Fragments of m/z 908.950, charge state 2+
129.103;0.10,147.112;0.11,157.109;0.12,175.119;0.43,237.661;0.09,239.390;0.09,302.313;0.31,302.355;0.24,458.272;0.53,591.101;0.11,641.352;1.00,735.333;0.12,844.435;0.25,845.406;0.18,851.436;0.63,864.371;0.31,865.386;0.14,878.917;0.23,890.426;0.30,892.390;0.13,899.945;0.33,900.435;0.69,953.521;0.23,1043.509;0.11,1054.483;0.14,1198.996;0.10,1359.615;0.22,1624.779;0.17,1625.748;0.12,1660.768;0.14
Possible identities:
- DYAADKAEHTTRPVSR: 90%
Chemical formula: C76H121N25O27
Calculated monoisotopic mass: 1815.8864 Da
Cleavages seen: 6 of 15
Order not fixed by the main ion series: Y2-D5, K6-A7, H9-R12, P13-S15
Peak labels: 157.109 -> y1-H2O | 175.119 -> y1 | 458.272 -> y4 | 641.352 -> y11^2 | 735.333 -> b7 | 851.436 -> y15^2 | 864.371 -> b8 | 899.945 -> prec-H2O^2 | 900.435 -> prec-NH3^2 | 953.521 -> y8 | 1359.615 -> b12 | 1624.779 -> b15-H2O | 1625.748 -> b15-NH3

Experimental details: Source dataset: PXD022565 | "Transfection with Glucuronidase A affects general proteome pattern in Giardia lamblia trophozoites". The sample under study is from Giardia duodenalis assemblage B. Sample details: strain: WBC6; material: trophozoites; genotype: wild type (untransfected); medium: modified TYI-S-33. Proteolysis: trypsin. Instrument: Q Exactive HF, HCD.